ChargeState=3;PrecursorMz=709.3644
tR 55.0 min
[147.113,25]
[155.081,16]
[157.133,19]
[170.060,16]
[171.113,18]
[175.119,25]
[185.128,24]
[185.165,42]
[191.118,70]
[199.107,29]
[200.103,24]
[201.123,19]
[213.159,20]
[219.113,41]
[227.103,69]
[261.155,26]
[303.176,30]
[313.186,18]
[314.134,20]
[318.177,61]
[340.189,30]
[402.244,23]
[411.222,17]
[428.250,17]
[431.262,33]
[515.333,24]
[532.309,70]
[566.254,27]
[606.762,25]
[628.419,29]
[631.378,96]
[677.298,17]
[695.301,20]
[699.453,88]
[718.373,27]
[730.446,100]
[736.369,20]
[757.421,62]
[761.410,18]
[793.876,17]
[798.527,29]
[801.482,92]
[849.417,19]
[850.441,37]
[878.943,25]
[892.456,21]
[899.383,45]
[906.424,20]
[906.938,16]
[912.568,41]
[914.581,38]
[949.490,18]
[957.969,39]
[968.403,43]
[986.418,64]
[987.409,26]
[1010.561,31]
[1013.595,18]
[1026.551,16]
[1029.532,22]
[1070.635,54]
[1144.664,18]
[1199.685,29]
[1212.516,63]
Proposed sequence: EAEHVEGFSPELAVVTIGGGK
Certainty: high
Precursor error: +1.0 ppm; Explained intensity: 39%; Protein: Proline--tRNA ligase (proS, Q0RBM4); Protein positions: 77-97; Taxon: Frankia alni; Residues the ladder does not order: E1-V5, G7-F8, P10-E11
Fragment assignments: 147.113 y1, 261.155 y3, 314.134 SPE internal, 318.177 y4, 340.189 PEL internal, 411.222 PELA internal, 431.262 y5, 532.309 y6, 566.254 b5, 606.762 b11(2+), 631.378 y7, 695.301 b6, 730.446 y8, 801.482 y9, 899.383 b8, 968.403 b9-H2O, 986.418 b9, 1212.516 b11

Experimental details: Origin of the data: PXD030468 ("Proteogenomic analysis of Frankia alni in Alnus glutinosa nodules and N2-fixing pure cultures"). This sample is of Frankia alni origin. Sample details: strain: ACN14a. Proteins were digested with trypsin. The measurements were made on Q Exactive HF.